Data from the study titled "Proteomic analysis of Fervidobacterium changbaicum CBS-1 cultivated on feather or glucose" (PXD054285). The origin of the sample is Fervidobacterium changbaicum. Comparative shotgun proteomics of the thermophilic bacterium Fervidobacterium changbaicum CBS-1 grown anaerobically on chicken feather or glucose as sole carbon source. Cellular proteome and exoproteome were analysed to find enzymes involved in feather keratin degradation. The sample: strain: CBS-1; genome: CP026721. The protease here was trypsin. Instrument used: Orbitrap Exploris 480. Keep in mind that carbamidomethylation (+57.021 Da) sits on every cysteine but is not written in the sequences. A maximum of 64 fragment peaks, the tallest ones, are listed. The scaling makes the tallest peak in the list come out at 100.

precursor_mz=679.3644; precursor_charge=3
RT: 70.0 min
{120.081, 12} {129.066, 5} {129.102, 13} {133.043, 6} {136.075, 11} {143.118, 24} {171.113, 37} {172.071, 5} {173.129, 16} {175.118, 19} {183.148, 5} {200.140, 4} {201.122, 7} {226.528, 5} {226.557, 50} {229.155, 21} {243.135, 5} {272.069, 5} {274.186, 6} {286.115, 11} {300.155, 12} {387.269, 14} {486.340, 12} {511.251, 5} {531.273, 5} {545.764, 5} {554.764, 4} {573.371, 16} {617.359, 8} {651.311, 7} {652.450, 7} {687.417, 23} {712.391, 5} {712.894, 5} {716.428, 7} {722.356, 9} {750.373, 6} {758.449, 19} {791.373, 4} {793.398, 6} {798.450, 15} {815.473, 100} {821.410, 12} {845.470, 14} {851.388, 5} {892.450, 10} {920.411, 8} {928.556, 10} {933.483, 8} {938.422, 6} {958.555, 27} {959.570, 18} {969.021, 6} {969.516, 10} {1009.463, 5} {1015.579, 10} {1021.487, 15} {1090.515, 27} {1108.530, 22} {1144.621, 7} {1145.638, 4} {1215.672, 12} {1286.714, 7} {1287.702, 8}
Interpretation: VAELAEHAAESIGANSVLVR, very strong, 99%
Modified residues: none
Elemental formula: C87H146N26O30
Calculated mass: 2035.0698 Da
Explained intensity: 63%
Precursor neutral mass: 2035.071 Da
What each peak is:
  129.066 int. GA
  143.118 a2
  171.113 b2
  173.129 int. SI-CO
  175.118 y1
  201.122 int. SI
  243.135 int. EL
  274.186 y2
  300.155 b3
  387.269 y3
  486.340 y4
  511.251 b10^2
  545.764 b11-H2O^2
  554.764 b11^2
  573.371 y5
  687.417 y6
  712.391 y14^2
  712.894 y14^2 iso1
  750.373 b7
  758.449 y7
  798.450 y8-NH3
  815.473 y8
  821.410 b8
  892.450 b9
  928.556 y9
  933.483 y18^2
  969.021 y19^2
  969.516 y19^2 iso1
  1015.579 y10
  1021.487 b10
  1090.515 b11-H2O
  1108.530 b11
  1144.621 y11
  1215.672 y12
  1286.714 y13